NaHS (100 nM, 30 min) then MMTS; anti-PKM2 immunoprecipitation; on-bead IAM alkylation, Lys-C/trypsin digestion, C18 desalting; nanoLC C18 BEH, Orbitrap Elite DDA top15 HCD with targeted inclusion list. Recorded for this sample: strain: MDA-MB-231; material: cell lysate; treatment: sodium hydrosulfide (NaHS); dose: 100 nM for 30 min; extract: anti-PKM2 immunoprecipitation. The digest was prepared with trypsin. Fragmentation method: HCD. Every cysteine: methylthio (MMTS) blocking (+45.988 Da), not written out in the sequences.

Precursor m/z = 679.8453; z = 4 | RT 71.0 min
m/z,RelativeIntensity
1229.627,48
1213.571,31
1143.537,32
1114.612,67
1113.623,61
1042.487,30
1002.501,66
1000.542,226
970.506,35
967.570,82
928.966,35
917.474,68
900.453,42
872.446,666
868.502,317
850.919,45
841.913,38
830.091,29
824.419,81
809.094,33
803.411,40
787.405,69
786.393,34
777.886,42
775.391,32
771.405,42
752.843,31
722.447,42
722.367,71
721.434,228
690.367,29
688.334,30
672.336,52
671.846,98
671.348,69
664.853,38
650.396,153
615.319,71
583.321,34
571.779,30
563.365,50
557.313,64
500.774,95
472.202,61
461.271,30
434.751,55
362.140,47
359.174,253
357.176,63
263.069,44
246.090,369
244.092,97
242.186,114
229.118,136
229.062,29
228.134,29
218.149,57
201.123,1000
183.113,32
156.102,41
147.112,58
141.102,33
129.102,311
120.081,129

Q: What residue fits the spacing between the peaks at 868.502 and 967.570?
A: The peaks are 99.068 apart, matching valine (V) with residue mass 99.068.

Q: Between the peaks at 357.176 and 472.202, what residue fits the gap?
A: A gap of 115.026 fits aspartate (D), residue mass 115.027.

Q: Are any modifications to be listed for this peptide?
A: Yes. Mods: oxidation on M15.

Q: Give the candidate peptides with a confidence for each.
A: DIQDLKFGVEQDVDM[Oxidation]VFASFIRK
Certainty: high

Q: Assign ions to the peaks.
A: 120.081 imm F, 129.102 y1-H2O+, 147.112 y1+, 201.123 a2+, 229.118 b2+, 242.186 int LK, 244.092 int QD, 263.069 int DM[Oxidation], 357.176 b3+, 362.140 int VDM[Oxidation], 434.751 y7++, 472.202 b4+, 563.365 y4+, 583.321 y10-CH4SO++, 615.319 y10++, 650.396 y5+, 664.853 y11++, 690.367 y12-CH4SO++, 721.434 y6+, 722.367 y12++, 777.886 y13-NH3++, 786.393 y13++, 787.405 y20+++, 830.091 y21+++, 841.913 y14-H2O++, 850.919 y14++, 868.502 y7+, 900.453 y15++, 917.474 b8+, 928.966 y16++, 967.570 y8+, 1002.501 y17++, 1114.612 y9+, 1229.627 y10+